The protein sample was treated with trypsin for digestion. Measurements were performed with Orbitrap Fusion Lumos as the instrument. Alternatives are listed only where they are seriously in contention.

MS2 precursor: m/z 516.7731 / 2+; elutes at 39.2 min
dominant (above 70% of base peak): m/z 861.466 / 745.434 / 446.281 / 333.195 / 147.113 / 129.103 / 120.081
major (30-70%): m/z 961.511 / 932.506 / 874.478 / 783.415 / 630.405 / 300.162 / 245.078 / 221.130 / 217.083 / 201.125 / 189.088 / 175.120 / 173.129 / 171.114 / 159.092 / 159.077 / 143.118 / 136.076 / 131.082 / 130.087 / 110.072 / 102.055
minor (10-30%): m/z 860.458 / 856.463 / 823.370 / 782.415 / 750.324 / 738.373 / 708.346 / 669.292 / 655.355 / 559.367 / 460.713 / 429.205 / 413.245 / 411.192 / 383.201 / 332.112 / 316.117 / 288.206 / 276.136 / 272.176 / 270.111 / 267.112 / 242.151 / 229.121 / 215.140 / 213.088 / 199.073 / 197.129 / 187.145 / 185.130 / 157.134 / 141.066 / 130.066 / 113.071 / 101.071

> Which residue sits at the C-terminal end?
Residue: lysine (K).

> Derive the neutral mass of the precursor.
1031.532 Da, which is the difference m/z − 1.00728 multiplied by 2.

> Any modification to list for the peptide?
Modified: yes (deamidation on N4).

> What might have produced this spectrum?
ASEN[Deamidated]AILWK, probability 99%

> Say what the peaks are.
333.195: y2; 147.113: y1; 129.103: y1-18; 745.434: y6; 446.281: y3; 159.077: b2; 131.082: a2; 874.478: y7; 102.055: imm E; 130.087: y1-17; 159.092: imm W; 630.405: y5; 961.511: y8; 559.367: y4; 316.117: int EN[Deamidated]A; 141.066: b2-18; 429.205: int EN[Deamidated]AI; 270.111: b3-18; 413.245: int N[Deamidated]AIL; 856.463: y7-18; 332.112: int SEN[Deamidated]

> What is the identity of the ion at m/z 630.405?
The ion y5 gives the peak at m/z 630.405; it corresponds to the last 5 residues (AILWK), charge 1+.

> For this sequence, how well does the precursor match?
The mass error is +2.8 ppm, as the calculated m/z is 516.7717.

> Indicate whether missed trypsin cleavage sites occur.
It has none.

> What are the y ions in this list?
y1, y2, y3, y4, y5, y6, y7 and y8.